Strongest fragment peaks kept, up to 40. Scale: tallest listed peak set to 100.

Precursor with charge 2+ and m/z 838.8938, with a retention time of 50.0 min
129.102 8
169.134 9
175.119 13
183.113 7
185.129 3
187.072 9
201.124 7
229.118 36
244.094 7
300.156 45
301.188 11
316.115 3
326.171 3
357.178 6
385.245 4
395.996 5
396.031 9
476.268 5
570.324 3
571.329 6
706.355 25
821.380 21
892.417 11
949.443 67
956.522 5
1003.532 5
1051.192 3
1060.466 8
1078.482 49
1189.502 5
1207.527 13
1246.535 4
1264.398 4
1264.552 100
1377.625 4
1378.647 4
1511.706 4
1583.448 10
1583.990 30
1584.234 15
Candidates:
- LDALGEEGADTEMGIR (99%)
PTMs: none; Explained intensity: 75%; Bond coverage: 11 of 15; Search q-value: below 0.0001; Precursor neutral mass: 1675.773 Da; Order not shown by the fragments: L1-D2, T11-E12, M13-I15
Matched peaks: 1264.552 is y12; 949.443 is y9; 1078.482 is y10; 300.156 is b3; 229.118 is b2; 706.355 is y6; 821.380 is y7; 1207.527 is y11; 175.119 is y1; 892.417 is y8; 187.072 is internal-DA; 1060.466 is y10-H2O; 244.094 is internal-GAD; 201.124 is a2; 357.178 is internal-DALG; 476.268 is y4; 1189.502 is y11-H2O; 1377.625 is y13; 1246.535 is y12-H2O; 185.129 is internal-AL; 316.115 is internal-GEE

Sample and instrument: The sample comes from Schistosoma mansoni. Proteins were cut into peptides with trypsin.